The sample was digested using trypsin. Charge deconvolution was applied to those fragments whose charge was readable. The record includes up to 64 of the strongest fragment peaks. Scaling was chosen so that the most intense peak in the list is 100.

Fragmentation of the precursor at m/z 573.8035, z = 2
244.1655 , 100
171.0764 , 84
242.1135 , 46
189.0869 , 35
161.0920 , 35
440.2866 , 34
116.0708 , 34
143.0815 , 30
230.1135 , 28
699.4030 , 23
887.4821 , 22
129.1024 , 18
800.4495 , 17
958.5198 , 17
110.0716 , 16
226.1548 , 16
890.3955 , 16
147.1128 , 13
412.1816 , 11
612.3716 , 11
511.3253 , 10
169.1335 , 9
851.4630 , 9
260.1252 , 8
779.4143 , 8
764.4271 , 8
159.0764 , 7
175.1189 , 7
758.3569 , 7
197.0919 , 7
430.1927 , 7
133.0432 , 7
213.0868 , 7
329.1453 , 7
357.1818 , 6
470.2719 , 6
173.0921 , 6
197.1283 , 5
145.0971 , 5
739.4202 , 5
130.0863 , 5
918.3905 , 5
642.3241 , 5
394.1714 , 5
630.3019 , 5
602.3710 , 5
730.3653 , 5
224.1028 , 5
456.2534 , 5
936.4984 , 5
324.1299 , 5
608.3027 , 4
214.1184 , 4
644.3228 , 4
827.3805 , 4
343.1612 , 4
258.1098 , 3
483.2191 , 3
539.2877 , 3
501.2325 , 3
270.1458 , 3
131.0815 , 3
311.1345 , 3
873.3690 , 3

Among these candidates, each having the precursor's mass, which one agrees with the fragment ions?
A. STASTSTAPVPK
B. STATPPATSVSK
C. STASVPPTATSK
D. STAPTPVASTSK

A fits best. Matched b and y ions stand at 11 for A, 5 for B, 6 for C and 6 for D.

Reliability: almost certain
Labelled peaks: 129.10 y1-H2O | 130.09 y1-NH3 | 131.08 int AS-CO | 145.10 int TA-CO | 147.11 y1 | 159.08 int AS | 161.09 a2 | 169.13 int PV-CO | 171.08 b2-H2O | 173.09 int TA | 189.09 b2 | 197.13 int PV | 226.15 y2-H2O | 242.11 b3-H2O | 244.17 y2 | 260.13 b3 | 270.15 int TAP | 329.15 b4-H2O | 430.19 b5-H2O | 440.29 y4 | 511.33 y5 | 612.37 y6 | 699.40 y7 | 800.45 y8 | 887.48 y9 | 958.52 y10